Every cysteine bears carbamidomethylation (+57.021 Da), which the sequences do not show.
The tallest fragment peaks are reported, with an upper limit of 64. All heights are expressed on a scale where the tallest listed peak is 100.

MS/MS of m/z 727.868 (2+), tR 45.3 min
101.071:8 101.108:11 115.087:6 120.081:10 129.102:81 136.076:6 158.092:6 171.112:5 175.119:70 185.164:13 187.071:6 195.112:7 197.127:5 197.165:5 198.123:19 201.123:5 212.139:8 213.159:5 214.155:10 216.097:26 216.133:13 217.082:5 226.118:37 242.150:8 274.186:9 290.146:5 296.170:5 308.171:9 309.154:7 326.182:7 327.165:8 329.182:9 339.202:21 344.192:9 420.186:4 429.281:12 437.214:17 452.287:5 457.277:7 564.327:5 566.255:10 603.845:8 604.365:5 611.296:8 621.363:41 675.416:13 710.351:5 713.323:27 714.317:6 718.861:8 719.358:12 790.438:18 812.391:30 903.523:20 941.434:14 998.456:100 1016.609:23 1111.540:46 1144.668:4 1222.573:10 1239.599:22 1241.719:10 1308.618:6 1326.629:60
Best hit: KSQLGEVFEFDR [99%]
Monoisotopic mass: 1453.7201 Da; Cleavages seen: 11 of 11; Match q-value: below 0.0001; Protein match: Photosystem II CP47 reaction center protein (psbB, A0A6B9XNA4); Taxon: Phaeodactylum tricornutum; Measured neutral mass: 1453.721 Da
Explained peaks: {"998.46": "y8", "175.12": "y1", "1326.63": "y11", "1111.54": "y9", "812.39": "y6", "713.32": "y5", "216.10": "SQ internal", "1239.60": "y10", "198.12": "b2-18", "437.21": "y3", "941.43": "y7", "216.13": "b2", "429.28": "a4", "719.36": "parent-17^2", "101.11": "a1", "214.16": "QL-28 internal", "120.08": "immonium F", "566.26": "y4", "1222.57": "y10-17", "329.18": "SQL internal", "344.19": "b3", "611.30": "y10-18^2", "101.07": "immonium Q", "242.15": "QL internal", "327.17": "b3-17", "718.86": "parent-18^2", "326.18": "b3-18", "457.28": "b4", "187.07": "GE internal", "1308.62": "y11-18", "158.09": "y1-17", "290.15": "y2", "171.11": "LG internal", "420.19": "y3-17"}

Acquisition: This one is from Phaeodactylum tricornutum. The digest was prepared with trypsin. Instrument used: Q Exactive Plus.